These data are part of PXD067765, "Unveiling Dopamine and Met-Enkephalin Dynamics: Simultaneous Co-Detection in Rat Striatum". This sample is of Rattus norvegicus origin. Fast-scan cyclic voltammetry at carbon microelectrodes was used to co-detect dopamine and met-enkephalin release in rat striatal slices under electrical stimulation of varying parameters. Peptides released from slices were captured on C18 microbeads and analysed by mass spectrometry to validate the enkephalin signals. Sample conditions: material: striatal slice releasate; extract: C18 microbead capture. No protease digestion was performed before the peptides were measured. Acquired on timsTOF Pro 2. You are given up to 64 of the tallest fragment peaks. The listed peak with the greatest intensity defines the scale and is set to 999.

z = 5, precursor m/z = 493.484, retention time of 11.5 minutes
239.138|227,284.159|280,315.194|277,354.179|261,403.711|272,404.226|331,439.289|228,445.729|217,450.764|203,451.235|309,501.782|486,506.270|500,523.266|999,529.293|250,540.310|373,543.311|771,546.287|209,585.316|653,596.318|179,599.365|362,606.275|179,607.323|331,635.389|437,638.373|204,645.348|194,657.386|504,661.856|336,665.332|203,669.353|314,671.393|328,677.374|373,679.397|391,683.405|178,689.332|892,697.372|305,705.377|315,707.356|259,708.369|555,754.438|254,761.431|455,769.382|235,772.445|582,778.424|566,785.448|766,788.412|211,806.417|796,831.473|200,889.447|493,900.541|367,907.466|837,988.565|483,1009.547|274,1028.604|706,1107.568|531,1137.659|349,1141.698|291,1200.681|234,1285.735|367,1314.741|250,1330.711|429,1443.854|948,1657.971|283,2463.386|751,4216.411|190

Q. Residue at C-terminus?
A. K, that is, lysine.

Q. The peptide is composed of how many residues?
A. Residue count: 22.

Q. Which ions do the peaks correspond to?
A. PSV internal (284.159), y3 (315.194), b6++ (354.179), b7++ (403.711), b8-NH3++ (445.729), y8++ (450.764), b9-H2O++ (501.782), b4 (523.266), y5 (543.311), PSVTIS internal (585.316), y11++ (635.389), b12++ (661.856), y6 (671.393), b6-H2O (689.332), b6 (707.356), y7-H2O (754.438), y7 (772.445), a7 (778.424), b7-H2O (788.412), b7 (806.417), b8-H2O (889.447), y8 (900.541), b8 (907.466), y9 (1028.604), b10 (1107.568), y10 (1141.698), y13 (1443.854), y15 (1657.971), parent (2463.386)

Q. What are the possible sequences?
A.
  THRQPSVTISSKIQKTKVEAPK (0.99)

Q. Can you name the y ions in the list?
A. y3, y5, y6, y7, y8, y9, y10, y11, y13 and y15.

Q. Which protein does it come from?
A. Neurofilament medium polypeptide (Nefm, P12839), residues 424 to 445.

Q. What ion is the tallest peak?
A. Peak at m/z 523.266, assigned b4: the first 4 residues (THRQ), charge 1+.

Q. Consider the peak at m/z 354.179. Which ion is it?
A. The identity of the m/z 354.179 peak is b6++: the first 6 residues (THRQPS), charge 2+.